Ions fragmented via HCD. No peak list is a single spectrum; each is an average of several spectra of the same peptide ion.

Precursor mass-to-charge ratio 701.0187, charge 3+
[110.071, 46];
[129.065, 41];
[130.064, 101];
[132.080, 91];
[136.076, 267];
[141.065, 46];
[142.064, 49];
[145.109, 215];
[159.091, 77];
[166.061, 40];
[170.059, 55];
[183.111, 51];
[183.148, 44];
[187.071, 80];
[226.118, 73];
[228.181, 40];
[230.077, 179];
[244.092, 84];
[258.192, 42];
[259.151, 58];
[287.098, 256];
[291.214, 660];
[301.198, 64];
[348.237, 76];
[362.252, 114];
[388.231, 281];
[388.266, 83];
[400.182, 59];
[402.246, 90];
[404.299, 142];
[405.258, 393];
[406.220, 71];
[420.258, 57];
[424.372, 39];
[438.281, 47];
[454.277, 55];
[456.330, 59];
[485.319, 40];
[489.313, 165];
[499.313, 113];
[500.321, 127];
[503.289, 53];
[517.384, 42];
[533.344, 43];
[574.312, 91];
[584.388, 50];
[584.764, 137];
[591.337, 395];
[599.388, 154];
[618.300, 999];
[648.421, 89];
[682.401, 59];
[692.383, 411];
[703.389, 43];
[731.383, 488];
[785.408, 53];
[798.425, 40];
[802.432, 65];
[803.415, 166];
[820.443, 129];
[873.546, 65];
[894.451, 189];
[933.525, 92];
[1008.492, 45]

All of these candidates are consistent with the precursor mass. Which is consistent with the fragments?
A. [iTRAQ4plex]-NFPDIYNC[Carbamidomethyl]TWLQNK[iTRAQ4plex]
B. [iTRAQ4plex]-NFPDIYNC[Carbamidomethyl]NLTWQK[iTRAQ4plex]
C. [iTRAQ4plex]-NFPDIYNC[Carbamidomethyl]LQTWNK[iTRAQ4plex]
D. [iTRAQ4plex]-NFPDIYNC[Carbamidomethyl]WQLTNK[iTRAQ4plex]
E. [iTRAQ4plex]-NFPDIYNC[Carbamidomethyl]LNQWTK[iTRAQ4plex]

Option C, [iTRAQ4plex]-NFPDIYNC[Carbamidomethyl]LQTWNK[iTRAQ4plex].

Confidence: 99%
Peaks accounted for: 291.214: y1, 405.258: y2, 591.337: y3, 692.383: y4, 820.443: y5, 933.525: y6, 259.151: b1, 406.220: b2, 618.300: b4, 731.383: b5, 894.451: b6, 1008.492: b7, 388.231: y2-17, 574.312: y3-17, 802.432: y5-18, 803.415: y5-17, 703.389: a5, 136.076: immonium Y, 159.091: immonium W, 145.109: tag ion